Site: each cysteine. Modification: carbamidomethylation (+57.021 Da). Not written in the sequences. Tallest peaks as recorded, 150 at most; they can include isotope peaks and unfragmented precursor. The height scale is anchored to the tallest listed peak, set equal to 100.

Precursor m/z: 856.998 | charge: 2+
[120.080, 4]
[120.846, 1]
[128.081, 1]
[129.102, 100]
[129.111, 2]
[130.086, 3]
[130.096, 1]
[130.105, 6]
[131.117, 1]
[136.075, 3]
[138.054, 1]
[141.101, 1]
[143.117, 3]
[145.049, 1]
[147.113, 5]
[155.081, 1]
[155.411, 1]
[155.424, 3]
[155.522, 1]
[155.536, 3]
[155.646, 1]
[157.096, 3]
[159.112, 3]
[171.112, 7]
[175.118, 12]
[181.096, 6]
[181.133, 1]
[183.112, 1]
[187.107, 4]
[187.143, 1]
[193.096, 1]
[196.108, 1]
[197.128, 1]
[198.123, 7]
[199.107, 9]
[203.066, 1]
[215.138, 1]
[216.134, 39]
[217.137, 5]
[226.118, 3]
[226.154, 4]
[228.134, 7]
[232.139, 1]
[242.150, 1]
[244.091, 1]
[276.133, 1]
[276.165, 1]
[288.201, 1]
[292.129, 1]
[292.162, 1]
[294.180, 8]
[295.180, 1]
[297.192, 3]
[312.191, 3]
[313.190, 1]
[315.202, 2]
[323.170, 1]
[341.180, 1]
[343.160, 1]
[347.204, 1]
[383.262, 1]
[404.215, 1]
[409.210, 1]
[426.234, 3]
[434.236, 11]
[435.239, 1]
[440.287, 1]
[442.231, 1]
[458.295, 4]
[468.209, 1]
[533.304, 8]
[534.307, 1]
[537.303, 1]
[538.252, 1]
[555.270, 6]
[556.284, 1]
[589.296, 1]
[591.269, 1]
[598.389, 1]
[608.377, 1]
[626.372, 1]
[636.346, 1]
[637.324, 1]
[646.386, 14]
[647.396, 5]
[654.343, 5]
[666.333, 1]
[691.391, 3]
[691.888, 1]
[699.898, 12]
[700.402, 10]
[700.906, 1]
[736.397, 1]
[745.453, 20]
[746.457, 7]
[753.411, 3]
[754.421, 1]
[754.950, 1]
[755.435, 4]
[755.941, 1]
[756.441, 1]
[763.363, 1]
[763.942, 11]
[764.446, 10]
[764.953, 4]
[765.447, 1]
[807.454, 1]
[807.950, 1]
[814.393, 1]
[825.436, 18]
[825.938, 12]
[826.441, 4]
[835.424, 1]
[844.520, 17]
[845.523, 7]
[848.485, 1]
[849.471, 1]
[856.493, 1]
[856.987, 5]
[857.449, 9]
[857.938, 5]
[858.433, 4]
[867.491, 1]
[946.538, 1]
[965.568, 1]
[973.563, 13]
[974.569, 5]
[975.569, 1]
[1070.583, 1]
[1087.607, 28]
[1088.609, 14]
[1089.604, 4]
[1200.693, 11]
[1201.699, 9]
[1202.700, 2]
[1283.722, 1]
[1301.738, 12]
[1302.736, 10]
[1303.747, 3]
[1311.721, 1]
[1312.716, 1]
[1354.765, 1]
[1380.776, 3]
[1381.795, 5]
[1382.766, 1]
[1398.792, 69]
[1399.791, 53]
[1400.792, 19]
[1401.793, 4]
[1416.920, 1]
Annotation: {"1398.79": "y13", "1399.79": "y13 iso1", "216.13": "internal SK", "1087.61": "y10", "745.45": "y7", "1400.79": "y13 iso2", "844.52": "y8", "646.39": "y6", "1088.61": "y10 iso1", "973.56": "y9", "175.12": "y1", "699.90": "y13++", "1301.74": "y12", "1200.69": "y11", "763.94": "y14++", "434.24": "y4", "700.40": "y13++ iso1", "1302.74": "y12 iso1", "764.45": "y14++ iso1", "199.11": "internal PT", "1201.70": "y11 iso1", "533.30": "y5", "294.18": "internal PTL-H2O", "198.12": "internal SK-H2O", "845.52": "y8 iso1", "171.11": "internal PT-CO", "746.46": "y7 iso1", "228.13": "internal LN", "181.10": "internal PT-H2O", "974.57": "y9 iso1", "647.40": "y6 iso1", "654.34": "internal PTLNEV", "217.14": "internal SK iso1", "1401.79": "y13 iso3", "1089.60": "y10 iso2", "755.44": "y14-NH3++", "226.15": "internal KP", "187.11": "b2", "764.95": "y14++ iso2", "426.23": "b8-H2O++", "1380.78": "y13-H2O", "159.11": "a2", "312.19": "internal PTL", "1303.75": "y12 iso2", "691.39": "y13-NH3++", "297.19": "b3-H2O", "1202.70": "y11 iso2", "315.20": "b3", "534.31": "y5 iso1", "215.14": "internal TL", "700.91": "y13++ iso2", "347.20": "y3", "343.16": "internal NEV", "1283.72": "y12-H2O", "276.17": "y2", "1070.58": "y10-NH3", "975.57": "y9 iso2", "244.09": "internal NE", "756.44": "y14-NH3++ iso2", "187.14": "internal TL-CO", "440.29": "internal KPTL", "295.18": "internal PTL-H2O iso1", "807.45": "y15++", "691.89": "y13-NH3++ iso1", "755.94": "y14-NH3++ iso1", "435.24": "y4 iso1", "442.23": "internal NEVV", "848.49": "precursor-NH3++", "197.13": "internal TL-H2O", "807.95": "y15++ iso1", "608.38": "b6-H2O"}
What it could be:
  VSKPTLNEVVIVSATR, probability 99%
Modified residues: none; Calculated monoisotopic mass: 1711.9832 Da; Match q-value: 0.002; Source protein: Acetyl-CoA acetyltransferase, mitochondrial (ACAT1, A0A4X1UUQ1); Measured neutral mass: 1711.981 Da; Stretches of unproven order: none

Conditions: Taxon: Sus scrofa domesticus. Recorded for this sample: material: heart tissue (left ventricle); treatment: control (normobaric ventilation); extract: Triton X-100 soluble supernatant. Proteolytic enzyme: trypsin. The measurements used Q Exactive as the mass spectrometer and HCD for fragmentation.